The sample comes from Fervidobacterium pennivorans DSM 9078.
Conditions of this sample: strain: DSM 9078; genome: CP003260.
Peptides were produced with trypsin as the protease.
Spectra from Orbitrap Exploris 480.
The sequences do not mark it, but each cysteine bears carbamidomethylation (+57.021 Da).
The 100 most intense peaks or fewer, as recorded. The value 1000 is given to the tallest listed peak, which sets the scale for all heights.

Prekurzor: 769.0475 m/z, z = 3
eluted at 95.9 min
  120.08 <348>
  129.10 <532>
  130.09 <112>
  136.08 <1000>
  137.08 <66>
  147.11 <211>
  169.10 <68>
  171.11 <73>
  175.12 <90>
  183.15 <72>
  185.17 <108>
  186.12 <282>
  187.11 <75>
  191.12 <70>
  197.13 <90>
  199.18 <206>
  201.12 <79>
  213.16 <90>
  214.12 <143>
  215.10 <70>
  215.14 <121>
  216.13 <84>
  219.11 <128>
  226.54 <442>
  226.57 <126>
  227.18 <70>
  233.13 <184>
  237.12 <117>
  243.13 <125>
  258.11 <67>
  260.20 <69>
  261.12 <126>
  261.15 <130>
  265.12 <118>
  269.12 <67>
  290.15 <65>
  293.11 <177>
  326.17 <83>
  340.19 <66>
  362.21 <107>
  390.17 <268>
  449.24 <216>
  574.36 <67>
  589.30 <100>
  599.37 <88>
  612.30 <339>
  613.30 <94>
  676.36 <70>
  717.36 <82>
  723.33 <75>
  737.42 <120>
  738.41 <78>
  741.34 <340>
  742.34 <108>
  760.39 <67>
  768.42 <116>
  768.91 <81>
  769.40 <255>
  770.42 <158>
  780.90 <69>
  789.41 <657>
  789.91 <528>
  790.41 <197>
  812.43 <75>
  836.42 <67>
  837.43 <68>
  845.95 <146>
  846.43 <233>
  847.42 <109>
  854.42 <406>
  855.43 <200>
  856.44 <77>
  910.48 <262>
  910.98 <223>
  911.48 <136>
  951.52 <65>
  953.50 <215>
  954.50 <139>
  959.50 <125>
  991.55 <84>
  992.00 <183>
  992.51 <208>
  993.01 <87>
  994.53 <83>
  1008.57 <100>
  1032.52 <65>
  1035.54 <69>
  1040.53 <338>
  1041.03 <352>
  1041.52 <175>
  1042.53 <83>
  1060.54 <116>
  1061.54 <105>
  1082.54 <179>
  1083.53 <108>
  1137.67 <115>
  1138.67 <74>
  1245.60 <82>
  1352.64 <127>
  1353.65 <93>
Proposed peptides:
1) SKEMLQELTYEVLEYSTNK (prob. 99%)
Mods: none; Molecular formula: C101H161N23O36S; Theoretical neutral mass: 2304.1195 Da; Mass error: +0.5 ppm; Bonds covered: 14 of 18; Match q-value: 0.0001; Precursor neutral mass: 2304.121 Da
Peak identities: {"147.11": "y1", "261.15": "y2", "362.21": "y3", "449.24": "y4", "612.30": "y5", "741.34": "y6", "854.42": "y7", "953.50": "y8", "1082.54": "y9", "1245.60": "y10", "216.13": "b2", "589.30": "b5", "717.36": "b6", "959.50": "b8", "1060.54": "b9", "1352.64": "b11", "129.10": "y1-18", "130.09": "y1-17", "723.33": "y6-18", "836.42": "y7-18", "136.08": "immonium Y", "137.08": "immonium Y iso1", "613.30": "y5 iso1", "742.34": "y6 iso1", "837.43": "y7-18 iso1", "855.43": "y7 iso1", "856.44": "y7 iso2", "954.50": "y8 iso1", "1061.54": "b9 iso1", "1353.65": "b11 iso1"}